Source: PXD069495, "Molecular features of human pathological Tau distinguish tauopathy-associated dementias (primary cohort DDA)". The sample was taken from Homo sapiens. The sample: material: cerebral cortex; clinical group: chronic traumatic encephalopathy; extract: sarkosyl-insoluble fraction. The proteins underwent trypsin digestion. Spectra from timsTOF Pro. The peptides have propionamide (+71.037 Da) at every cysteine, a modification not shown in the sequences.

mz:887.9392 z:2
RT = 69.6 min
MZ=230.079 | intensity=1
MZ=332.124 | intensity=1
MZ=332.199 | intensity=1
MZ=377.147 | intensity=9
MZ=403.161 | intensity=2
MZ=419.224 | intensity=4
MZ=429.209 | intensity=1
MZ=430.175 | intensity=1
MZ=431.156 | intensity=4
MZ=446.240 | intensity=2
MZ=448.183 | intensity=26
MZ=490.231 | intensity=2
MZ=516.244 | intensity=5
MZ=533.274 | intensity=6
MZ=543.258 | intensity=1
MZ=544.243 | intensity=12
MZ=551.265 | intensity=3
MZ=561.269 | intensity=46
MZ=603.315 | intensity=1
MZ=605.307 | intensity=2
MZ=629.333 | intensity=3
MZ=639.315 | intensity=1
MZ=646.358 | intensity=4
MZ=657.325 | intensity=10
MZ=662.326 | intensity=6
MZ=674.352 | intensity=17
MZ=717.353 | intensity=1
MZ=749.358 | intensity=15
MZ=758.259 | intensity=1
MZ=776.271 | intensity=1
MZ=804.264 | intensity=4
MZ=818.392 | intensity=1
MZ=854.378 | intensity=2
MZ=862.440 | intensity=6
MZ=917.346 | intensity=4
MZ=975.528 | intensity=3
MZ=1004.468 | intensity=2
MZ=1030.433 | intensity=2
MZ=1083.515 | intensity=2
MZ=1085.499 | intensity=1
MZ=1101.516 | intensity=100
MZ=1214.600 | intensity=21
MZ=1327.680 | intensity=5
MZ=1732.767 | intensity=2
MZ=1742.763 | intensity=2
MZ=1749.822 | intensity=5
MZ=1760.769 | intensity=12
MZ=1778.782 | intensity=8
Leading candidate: DNFALIPEGTNGIEER
Confidence: secure
Precursor error: +5.9 ppm; Matched intensity: 75%; Organism: Homo sapiens; Order taken from the database: D1-N2, E8-G9, G12-R16
Peak annotations: {"230.079": "b2", "332.199": "internal FAL", "377.147": "b3", "429.209": "y8-H2O^2", "430.175": "b4-H2O", "431.156": "b4-NH3", "446.240": "internal NFAL", "448.183": "b4", "533.274": "a5", "543.258": "b5-H2O", "544.243": "b5-NH3", "551.265": "y10^2", "561.269": "b5", "603.315": "y5", "646.358": "a6", "657.325": "b6-NH3", "674.352": "b6", "717.353": "y6", "818.392": "y7", "1004.468": "y9", "1083.515": "y10-H2O", "1101.516": "y10", "1214.600": "y11", "1327.680": "y12"}